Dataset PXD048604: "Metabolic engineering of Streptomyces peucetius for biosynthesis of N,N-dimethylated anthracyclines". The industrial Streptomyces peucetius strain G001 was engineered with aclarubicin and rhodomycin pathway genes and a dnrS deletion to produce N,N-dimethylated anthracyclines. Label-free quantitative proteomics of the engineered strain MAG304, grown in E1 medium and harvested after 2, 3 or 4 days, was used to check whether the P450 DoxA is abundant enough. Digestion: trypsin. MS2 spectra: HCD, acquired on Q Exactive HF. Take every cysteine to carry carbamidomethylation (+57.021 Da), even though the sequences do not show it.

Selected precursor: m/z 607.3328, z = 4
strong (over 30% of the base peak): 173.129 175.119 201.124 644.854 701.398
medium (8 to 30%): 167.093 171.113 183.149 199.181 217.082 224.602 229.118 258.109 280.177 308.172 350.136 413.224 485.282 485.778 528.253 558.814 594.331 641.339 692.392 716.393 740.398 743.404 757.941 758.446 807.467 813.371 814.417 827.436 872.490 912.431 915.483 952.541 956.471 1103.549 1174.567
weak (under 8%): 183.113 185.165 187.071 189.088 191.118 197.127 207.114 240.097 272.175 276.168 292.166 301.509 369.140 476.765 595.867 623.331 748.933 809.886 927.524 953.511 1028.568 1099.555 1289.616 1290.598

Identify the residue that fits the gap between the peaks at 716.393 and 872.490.
Here the gap is 156.097, a match for arginine (R) with its residue mass of 156.101.

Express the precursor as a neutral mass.
Neutral mass: 2425.302 Da; formula: (m/z − 1.00728) × 4.

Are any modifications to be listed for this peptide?
No, none to report.

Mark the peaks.
175.119 y1 +R | 716.393 y6 | 872.490 y7 +R | 485.282 y8(2+) +P | 558.814 y9(2+) +F | 594.331 y10(2+) +A | 644.854 y11(2+) +T | 701.398 y12(2+) +L | 757.941 y13(2+) +I | 807.467 y14(2+) +V | 171.113 b2 +VA | 813.371 b8 | 912.431 b9 +V | 476.765 y8-NH3(2+) | 692.392 y12-H2O(2+) | 748.933 y13-H2O(2+) | 927.524 y17-NH3(2+) | 240.097 GAE-H2O internal | 258.109 GAE internal | 758.446 y13(2+) M+1

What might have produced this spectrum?
VAQEQGAEVILTAFPRPTLTER, probability 0.99

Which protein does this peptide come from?
Enoyl-[acyl-carrier-protein] reductase [NADH] (fabI, A0ABY6I3I3), residues 28 to 49.